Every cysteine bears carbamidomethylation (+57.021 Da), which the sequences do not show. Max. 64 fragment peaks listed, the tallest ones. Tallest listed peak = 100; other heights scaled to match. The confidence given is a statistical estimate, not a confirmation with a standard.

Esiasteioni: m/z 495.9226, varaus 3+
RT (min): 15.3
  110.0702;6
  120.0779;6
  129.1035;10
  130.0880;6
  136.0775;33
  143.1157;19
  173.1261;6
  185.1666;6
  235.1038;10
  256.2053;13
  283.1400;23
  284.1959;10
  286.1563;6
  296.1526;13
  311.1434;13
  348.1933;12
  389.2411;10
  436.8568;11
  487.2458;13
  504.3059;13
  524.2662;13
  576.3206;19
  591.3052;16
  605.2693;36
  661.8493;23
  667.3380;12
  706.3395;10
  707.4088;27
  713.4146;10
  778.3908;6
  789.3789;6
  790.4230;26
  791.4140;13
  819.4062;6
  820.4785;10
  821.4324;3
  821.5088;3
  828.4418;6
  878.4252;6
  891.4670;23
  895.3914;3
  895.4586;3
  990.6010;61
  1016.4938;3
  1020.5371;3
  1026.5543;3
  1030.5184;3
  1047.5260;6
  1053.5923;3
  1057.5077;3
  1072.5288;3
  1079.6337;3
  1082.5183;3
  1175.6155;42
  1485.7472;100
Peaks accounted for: immonium F 120.0779 | immonium Y 136.0775 | a2 283.1400 | y4(2+) 296.1526 | b2 311.1434 | y8(2+) 524.2662 | y4 591.3052 | y10(2+) 661.8493 | b5 667.3380 | y5 706.3395 | y6 819.4062 | b7-NH3 878.4252 | b7 895.4586 | y8-NH3 1030.5184 | y8 1047.5260 | y9 1175.6155 | prec 1485.7472
Top candidate: YFKLDLDKQCR (confidence 0.99)
Elemental formula: C66H104N18O19S | Error: +0.9 ppm | Bonds covered: 6 of 10 | Order taken from the database: L4-D5, K8-R11

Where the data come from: Sample details: organism: Schwanniomyces etchellsii; strain: CECT 11406; material: yeast cells. Proteolytic enzyme: trypsin. Which instrument? TripleTOF 6600+.